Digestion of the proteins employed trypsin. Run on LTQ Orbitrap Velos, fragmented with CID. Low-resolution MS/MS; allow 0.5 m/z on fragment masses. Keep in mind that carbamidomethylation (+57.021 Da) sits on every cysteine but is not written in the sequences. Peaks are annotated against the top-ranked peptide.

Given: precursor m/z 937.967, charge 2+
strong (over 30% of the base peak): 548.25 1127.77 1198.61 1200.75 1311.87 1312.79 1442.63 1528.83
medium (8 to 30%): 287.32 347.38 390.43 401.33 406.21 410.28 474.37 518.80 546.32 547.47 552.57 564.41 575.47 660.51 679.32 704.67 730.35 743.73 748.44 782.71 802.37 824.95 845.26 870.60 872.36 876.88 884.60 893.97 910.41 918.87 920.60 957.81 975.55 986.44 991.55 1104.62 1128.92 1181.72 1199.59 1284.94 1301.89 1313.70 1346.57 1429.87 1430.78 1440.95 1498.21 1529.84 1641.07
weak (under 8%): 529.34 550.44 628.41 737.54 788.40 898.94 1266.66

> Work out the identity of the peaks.
  347.38 y3
  737.54 y6
  884.60 y7
  1127.77 y9
  1198.61 y10
  1311.87 y11
  1440.95 y12
  564.41 b5
  748.44 b7
  991.55 b9
  1301.89 b11
  1429.87 b12
  1528.83 b13
  1181.72 y10-NH3
  546.32 b5-H2O
  730.35 b7-H2O
  1128.92 y9 M+1
  1199.59 y10 M+1
  1312.79 y11 M+1
  1430.78 b12 M+1
  1529.84 b13 M+1

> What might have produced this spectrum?
TYGLEIANEFYQVEAK
Reliability: 99%
Alternatives: none

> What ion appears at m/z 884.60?
That peak, m/z 884.60, is y7: the last 7 residues (FYQVEAK), charge 1+.